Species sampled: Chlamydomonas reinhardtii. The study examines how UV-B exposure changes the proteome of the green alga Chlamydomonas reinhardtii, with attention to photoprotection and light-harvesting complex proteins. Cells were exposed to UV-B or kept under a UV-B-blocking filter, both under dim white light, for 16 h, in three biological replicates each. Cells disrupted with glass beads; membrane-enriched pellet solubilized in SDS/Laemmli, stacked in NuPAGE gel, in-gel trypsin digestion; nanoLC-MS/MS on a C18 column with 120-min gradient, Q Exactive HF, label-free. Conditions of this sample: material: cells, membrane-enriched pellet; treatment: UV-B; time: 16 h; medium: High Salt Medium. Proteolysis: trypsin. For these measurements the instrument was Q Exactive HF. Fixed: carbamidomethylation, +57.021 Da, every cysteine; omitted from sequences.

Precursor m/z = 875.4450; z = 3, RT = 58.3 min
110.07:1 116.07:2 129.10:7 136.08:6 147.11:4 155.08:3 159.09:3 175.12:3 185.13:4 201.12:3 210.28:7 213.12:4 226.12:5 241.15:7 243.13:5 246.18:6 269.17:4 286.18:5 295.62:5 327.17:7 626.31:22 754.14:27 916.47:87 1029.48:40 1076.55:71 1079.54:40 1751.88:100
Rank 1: (fo)-LANPGAKPGIEVEYKGFEATYDVK
Match probability: 35%
Neutral mass: 2623.313 Da
Identified fragments: 129.10 y1-H2O+ | 136.08 imm(Y) | 147.11 y1+ | 185.13 a2+ | 213.12 b2+ | 226.12 internal-PGA | 246.18 y2+ | 327.17 b3+ | 1029.48 y9+